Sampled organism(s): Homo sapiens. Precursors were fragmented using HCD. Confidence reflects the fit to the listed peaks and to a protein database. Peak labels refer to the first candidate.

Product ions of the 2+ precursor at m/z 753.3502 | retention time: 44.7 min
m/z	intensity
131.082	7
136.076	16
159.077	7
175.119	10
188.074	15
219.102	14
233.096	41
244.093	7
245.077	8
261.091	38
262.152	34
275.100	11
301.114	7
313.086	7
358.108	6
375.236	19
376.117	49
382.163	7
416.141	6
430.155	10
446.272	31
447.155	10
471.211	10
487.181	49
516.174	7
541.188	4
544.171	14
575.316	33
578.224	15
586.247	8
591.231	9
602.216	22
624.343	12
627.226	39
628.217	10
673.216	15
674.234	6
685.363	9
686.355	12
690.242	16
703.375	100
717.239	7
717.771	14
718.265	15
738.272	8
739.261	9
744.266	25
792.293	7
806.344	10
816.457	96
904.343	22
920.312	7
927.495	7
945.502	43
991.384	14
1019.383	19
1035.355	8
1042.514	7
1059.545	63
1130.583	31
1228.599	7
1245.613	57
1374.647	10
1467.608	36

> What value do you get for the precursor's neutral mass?
M = (m/z − 1.00728) × 2 = 1504.686 Da.

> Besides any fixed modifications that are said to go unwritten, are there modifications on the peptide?
No reportable modification.

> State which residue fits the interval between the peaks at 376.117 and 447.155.
The match is alanine (A): gap 71.038, residue mass 71.037.

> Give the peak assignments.
175.12 y1 +R, 262.15 y2 +S, 375.24 y3 +L, 446.27 y4 +A, 575.32 y5 +E, 703.38 y6 +Q, 816.46 y7 +I, 945.50 y8 +E, 1059.55 y9 +N, 1130.58 y10 +A, 1245.61 y11 +D, 1374.65 y12 +E, 261.09 b2 +ME, 376.12 b3 +D, 447.16 b4 +A, 690.24 b6 +NE, 685.36 y6-H2O, 927.50 y8-H2O, 1042.51 y9-NH3, 358.11 b3-H2O, 544.17 b5-NH3, 673.22 b6-NH3, 233.10 a2, 244.09 NE internal, 245.08 ED internal, 301.11 DAN internal, 430.16 EDAN internal

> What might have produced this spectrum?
{"MEDANEIQEALSR": "secure"}

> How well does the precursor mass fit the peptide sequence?
The calculated m/z comes out at 753.3487, for an error of +2.0 ppm.

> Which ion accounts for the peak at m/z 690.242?
Peak at m/z 690.242, assigned b6: the first 6 residues (MEDANE), charge 1+.

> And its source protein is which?
Charged multivesicular body protein 5 (CHMP5, Q9NZZ3), residues 139 to 151.